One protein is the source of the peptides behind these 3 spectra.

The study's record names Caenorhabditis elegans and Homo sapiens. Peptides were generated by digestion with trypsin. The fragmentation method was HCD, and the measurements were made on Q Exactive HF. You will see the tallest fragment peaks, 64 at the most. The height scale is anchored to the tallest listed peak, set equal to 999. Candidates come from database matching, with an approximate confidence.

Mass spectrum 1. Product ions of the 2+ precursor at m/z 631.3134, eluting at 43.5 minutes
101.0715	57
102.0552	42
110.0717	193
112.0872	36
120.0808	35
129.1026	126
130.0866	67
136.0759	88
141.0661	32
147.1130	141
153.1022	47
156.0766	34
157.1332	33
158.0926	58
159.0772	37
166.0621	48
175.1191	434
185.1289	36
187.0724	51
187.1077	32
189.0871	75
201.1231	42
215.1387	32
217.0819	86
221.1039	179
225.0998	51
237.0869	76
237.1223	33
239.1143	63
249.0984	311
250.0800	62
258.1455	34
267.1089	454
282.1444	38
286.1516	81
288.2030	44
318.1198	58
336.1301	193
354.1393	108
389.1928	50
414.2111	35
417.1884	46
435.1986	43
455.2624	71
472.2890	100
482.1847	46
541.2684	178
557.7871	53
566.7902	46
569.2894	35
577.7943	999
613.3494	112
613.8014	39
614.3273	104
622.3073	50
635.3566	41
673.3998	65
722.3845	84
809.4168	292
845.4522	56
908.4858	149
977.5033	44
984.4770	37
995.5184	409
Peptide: EHSVSSYPSLR - 0.99
Fragment assignments:
175.1191  y(1)
288.2030  y(2)
472.2890  y(4)
635.3566  y(5)
722.3845  y(6)
809.4168  y(7)
908.4858  y(8)
995.5184  y(9)
566.7902  y(10)^2
267.1089  b(2)
354.1393  b(3)
158.0926  y(1)-NH3
455.2624  y(4)-NH3
977.5033  y(9)-H2O
557.7871  y(10)-H2O^2
249.0984  b(2)-H2O
336.1301  b(3)-H2O
435.1986  b(4)-H2O
102.0552  a(1)
239.1143  a(2)
622.3073  precursor-H2O^2
187.1077  int. SV
201.1231  int. SL
225.0998  int. HS
110.0717  imm(H)
112.0872  imm(R-NH3)
136.0759  imm(Y)

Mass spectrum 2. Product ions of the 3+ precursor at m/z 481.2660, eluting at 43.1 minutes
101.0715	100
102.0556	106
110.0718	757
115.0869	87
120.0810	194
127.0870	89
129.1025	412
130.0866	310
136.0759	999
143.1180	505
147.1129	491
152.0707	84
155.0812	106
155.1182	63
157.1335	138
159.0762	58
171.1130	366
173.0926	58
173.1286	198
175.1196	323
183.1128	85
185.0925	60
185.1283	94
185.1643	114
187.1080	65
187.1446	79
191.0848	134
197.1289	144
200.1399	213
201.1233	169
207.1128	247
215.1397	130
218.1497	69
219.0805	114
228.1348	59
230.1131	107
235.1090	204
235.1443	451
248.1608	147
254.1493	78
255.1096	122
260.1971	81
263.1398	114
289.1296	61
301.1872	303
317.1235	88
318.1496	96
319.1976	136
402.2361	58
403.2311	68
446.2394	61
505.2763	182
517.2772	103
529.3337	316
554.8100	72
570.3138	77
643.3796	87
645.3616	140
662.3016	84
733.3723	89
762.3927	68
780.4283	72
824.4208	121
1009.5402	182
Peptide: VAYVTQNHPIATK - 0.98
Fragment assignments:
147.1129  y(1)
248.1608  y(2)
319.1976  y(3)
529.3337  y(5)
1009.5402  y(9)
505.2763  y(9)^2
554.8100  y(10)^2
171.1130  b(2)
129.1025  y(1)-H2O
130.0866  y(1)-NH3
301.1872  y(3)-H2O
446.2394  y(8)-NH3^2
143.1180  a(2)
155.0812  int. AT-H2O
157.1335  int. IA-CO
173.0926  int. AT
173.1286  int. VT-CO
183.1128  int. VT-H2O
185.1283  int. IA
201.1233  int. VT
207.1128  int. AY-CO
230.1131  int. TQ
235.1090  int. AY
235.1443  int. YV-CO
263.1398  int. YV
101.0715  imm(Q)
110.0718  imm(H)
136.0759  imm(Y)

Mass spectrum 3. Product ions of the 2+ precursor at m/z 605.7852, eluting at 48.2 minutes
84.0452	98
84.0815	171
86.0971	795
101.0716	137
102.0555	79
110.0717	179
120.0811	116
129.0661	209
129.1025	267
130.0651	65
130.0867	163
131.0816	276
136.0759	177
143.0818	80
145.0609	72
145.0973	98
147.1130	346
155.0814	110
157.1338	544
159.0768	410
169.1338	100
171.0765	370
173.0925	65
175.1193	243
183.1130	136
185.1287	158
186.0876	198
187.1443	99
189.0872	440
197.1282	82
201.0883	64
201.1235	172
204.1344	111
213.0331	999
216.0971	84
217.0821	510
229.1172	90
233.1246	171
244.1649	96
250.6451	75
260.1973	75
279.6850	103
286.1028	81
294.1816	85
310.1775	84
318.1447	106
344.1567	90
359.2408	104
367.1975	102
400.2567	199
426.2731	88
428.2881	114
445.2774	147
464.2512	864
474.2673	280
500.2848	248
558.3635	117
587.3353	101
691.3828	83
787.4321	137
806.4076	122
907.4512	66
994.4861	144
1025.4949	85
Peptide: TDSTDNLPGYK - 0.99
Fragment assignments:
147.1130  y(1)
310.1775  y(2)
367.1975  y(3)
464.2512  y(4)
691.3828  y(6)
806.4076  y(7)
907.4512  y(8)
994.4861  y(9)
217.0821  b(2)
129.1025  y(1)-H2O
130.0867  y(1)-NH3
286.1028  b(3)-H2O
189.0872  a(2)
318.1447  int. PGY
84.0815  imm(K-NH3)
86.0971  imm(L/I)
136.0759  imm(Y)

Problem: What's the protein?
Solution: Sulfhydryl oxidase (CELE_F47B7.2, H2KZY5, Caenorhabditis elegans).

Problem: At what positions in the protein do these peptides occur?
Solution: EHSVSSYPSLR (120-130), VAYVTQNHPIATK (227-239), TDSTDNLPGYK (551-561).

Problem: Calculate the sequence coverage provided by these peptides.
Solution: That is 35 of 678 residues, so 5%.